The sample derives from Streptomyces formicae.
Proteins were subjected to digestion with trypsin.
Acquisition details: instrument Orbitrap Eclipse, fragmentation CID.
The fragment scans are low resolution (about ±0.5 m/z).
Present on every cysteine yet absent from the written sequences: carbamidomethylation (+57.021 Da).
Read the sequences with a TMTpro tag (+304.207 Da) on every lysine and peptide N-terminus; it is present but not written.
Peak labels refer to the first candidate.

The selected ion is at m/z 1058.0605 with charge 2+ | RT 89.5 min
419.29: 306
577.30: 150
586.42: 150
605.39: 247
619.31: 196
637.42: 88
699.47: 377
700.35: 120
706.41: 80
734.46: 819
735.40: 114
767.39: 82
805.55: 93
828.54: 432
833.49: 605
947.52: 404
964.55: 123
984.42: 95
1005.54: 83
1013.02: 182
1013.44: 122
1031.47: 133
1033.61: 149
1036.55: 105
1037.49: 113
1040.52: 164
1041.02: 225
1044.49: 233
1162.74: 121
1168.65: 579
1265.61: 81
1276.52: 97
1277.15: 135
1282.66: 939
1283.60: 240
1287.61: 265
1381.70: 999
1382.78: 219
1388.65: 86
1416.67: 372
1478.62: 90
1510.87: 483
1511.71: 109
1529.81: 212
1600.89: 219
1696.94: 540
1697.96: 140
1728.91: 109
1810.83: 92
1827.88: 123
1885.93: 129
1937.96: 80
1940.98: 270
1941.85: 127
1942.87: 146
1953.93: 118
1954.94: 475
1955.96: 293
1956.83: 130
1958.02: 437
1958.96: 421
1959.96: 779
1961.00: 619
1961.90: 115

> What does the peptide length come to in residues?
A total of 15 residues.

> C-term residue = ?
The residue is arginine (R).

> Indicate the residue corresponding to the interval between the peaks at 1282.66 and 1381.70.
Spacing 99.04 -> valine (V), residue mass 99.07.

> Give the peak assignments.
y5 = 586.42; y6 +L = 699.47; y7 +E = 828.54; y10 +NPE = 1168.65; y11 +N = 1282.66; y12 +V = 1381.70; y13 +E = 1510.87; y14 +W = 1696.94; b1 +N = 419.29; b2 +W = 605.39; b3 +E = 734.46; b4 +V = 833.49; b5 +N = 947.52; b8 +NPE = 1287.61; b9 +E = 1416.67; b10 +L = 1529.81; b11 +A = 1600.89; b12 +Q = 1728.91; b13 +V = 1827.88; b14 +L = 1940.98; y9-H2O = 1036.55; y11-NH3 = 1265.61; b6-NH3 = 1044.49; b13-NH3 = 1810.83; a2 = 577.30; a3 = 706.41; a4 = 805.55; a6 = 1033.61; y6 M+1 = 700.35; b3 M+1 = 735.40; y11 M+1 = 1283.60; y12 M+1 = 1382.78; y13 M+1 = 1511.71; y14 M+1 = 1697.96; b14 M+1 = 1941.85

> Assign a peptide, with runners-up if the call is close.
{"NWEVNNPEELAQVLR": "confident"}

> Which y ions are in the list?
y5, y6, y7, y10, y11, y12, y13 and y14.

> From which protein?
Catalase-peroxidase (katG, A0A291Q0V3), residues 505 to 519.

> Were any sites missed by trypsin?
No missed sites.